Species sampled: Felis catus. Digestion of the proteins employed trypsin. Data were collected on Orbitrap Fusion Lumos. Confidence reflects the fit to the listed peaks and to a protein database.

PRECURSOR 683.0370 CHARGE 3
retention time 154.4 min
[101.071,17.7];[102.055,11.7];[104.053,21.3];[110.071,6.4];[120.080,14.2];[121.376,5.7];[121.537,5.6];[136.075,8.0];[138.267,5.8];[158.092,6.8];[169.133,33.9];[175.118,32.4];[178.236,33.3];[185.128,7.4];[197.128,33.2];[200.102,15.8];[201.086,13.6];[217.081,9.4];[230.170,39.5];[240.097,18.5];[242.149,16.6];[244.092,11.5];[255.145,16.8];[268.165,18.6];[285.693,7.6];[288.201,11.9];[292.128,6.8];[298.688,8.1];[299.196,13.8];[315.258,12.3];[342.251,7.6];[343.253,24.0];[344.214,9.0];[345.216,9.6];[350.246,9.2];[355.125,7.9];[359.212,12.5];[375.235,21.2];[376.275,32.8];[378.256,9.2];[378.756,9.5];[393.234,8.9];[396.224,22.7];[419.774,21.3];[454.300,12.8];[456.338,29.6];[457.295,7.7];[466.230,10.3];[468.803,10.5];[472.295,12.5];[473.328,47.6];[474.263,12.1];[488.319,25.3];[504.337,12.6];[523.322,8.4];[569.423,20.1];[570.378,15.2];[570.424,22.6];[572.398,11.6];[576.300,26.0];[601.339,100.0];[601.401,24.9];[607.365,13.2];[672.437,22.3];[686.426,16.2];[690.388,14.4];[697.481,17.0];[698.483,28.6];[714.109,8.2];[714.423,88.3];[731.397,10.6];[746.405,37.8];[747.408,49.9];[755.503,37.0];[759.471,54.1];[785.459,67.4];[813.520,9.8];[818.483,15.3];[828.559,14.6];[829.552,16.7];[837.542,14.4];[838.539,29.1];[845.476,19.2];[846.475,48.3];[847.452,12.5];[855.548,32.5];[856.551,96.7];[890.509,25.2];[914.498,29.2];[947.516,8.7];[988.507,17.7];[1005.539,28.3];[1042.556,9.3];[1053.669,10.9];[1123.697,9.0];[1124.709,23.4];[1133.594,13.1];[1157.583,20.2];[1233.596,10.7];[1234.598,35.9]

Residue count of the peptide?
16 residues.

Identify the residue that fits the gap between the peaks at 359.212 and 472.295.
The two peaks differ by 113.083; this matches leucine or isoleucine (L/I), residue mass 113.084.

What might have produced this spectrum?
- (+229.16)-EIEIAEQDMSALISLR (confidence 0.99)

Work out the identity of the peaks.
175.118 = y1 | 288.201 = y2 | 375.235 = y3 | 488.319 = y4 | 601.401 = y5 | 672.437 = y6 | 759.471 = y7 | 890.509 = y8 | 1005.539 = y9 | 1133.594 = y10 | 359.212 = b1 | 472.295 = b2 | 601.339 = b3 | 714.423 = b4 | 785.459 = b5 | 914.498 = b6 | 1042.556 = b7 | 1157.583 = b8 | 158.092 = y1-NH3 | 988.507 = y9-NH3 | 686.426 = a4 | 101.071 = immonium Q | 102.055 = immonium E | 104.053 = immonium M | 230.170 = tag ion

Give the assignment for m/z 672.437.
m/z 672.437 corresponds to y6, i.e. the last 6 residues (ALISLR), charge 1+.

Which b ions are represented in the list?
b1, b2, b3, b4, b5, b6, b7 and b8.

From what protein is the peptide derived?
S-adenosyl-L-homocysteine hydrolase NAD binding domain-containing protein (AHCYL1, A0ABI7YAT9), residues 119 to 134.